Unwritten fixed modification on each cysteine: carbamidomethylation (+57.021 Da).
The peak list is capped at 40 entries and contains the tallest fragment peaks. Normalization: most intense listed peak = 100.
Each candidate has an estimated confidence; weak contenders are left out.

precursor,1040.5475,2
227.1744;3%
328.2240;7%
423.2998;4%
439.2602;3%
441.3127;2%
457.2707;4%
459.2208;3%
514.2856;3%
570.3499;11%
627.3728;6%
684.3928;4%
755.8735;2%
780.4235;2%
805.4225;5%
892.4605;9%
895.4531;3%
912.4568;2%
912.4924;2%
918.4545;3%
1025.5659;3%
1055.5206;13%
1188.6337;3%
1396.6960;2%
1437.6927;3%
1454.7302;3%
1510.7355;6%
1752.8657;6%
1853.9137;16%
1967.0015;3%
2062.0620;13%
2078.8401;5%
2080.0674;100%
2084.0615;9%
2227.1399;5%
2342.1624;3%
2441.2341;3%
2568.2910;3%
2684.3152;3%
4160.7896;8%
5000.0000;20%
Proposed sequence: LIALEGGSGNLYSSDETLIK (confidence 75%) / LIALEGSGGNLYSSDETLIK (confidence 10%)
Two adjacent residues could be the other way round.
Marked peaks, taking the likeliest candidate:
227.17	b2+
328.22	internal TLI
780.42	b9-H2O+
805.42	y7+
892.46	y8+
895.45	b10-NH3+
912.49	b10+
918.45	y18-H2O++
1025.57	b11+
1055.52	y9+
1188.63	b12+
1853.91	y18+
1967.00	y19+

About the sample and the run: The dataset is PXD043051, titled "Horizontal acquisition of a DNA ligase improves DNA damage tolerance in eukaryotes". The material is from Adineta vaga. Experimental condition: material: whole animal soluble protein extract. Protein cleavage by trypsin. These spectra were measured on timsTOF Pro.